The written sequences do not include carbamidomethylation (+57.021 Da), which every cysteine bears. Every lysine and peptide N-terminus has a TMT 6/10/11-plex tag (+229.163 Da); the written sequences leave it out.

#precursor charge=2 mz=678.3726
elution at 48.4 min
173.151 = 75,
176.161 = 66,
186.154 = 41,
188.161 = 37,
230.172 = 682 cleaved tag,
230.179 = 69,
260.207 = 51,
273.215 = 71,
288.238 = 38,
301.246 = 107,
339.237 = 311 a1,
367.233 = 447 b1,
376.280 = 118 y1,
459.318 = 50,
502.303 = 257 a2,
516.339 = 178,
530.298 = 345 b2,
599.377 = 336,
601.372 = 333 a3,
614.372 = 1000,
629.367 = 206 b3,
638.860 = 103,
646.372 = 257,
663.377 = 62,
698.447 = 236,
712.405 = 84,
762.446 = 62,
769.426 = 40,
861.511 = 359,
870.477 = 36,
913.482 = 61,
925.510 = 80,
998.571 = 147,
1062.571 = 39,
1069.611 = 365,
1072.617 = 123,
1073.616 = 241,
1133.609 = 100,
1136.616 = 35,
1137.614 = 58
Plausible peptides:
- HYVM(+15.99)GM(+15.99)K (prob. 98%)
Modified residues: oxidation on M4 and oxidation on M6; Elemental formula: C54[13C]8H100N12[15N]2O15S2; Calculated mass: 1354.7143 Da; Precursor error: +12.0 ppm; Cleavages seen: 4 of 6; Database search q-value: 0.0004; Taxon: Desulfitobacterium hafniense

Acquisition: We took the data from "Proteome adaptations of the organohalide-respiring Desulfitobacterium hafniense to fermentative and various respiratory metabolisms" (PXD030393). Biological source: Desulfitobacterium hafniense DCB-2. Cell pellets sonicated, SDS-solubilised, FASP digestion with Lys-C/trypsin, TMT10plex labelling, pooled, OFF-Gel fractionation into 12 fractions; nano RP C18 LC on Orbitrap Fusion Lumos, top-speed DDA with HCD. Experimental condition: strain: DCB-2; material: cells; extract: OFF-Gel peptide fraction; fraction: 12. enzyme=trypsin. Mass spectrometer: Orbitrap Fusion Lumos. Fragmentation method: HCD.